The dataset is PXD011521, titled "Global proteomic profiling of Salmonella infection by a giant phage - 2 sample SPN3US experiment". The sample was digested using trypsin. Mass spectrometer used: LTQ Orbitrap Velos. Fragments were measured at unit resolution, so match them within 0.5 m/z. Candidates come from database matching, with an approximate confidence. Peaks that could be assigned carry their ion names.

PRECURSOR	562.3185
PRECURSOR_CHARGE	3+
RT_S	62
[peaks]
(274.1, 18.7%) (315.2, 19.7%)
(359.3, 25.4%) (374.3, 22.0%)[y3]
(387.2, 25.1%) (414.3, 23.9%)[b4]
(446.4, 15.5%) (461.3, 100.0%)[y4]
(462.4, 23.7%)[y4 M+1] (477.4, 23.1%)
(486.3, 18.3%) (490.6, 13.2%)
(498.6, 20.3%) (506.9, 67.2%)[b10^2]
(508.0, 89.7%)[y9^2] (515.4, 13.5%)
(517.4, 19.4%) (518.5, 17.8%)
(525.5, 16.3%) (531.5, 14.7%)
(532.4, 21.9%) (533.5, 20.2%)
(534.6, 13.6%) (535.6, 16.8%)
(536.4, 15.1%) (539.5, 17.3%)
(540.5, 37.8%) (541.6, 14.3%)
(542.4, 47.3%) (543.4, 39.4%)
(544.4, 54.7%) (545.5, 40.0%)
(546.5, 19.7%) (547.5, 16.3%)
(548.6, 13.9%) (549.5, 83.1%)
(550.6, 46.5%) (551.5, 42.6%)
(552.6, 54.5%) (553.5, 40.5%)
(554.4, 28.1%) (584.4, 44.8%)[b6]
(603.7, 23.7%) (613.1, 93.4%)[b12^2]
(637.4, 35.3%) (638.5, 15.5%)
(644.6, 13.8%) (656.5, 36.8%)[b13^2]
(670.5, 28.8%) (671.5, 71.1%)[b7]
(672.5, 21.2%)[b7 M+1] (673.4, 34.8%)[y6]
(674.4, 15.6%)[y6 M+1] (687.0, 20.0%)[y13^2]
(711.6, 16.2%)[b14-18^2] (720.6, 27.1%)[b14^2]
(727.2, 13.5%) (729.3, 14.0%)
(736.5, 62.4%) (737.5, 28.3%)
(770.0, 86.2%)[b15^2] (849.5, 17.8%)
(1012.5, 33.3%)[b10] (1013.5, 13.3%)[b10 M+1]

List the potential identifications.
{"KALTGLSPDEIVSQVK": "near certain, 99%"}

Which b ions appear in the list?
b4, b6, b7, b10, b12, b13, b14 and b15.

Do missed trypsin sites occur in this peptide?
Cleavage did not occur after K1; the total is 1.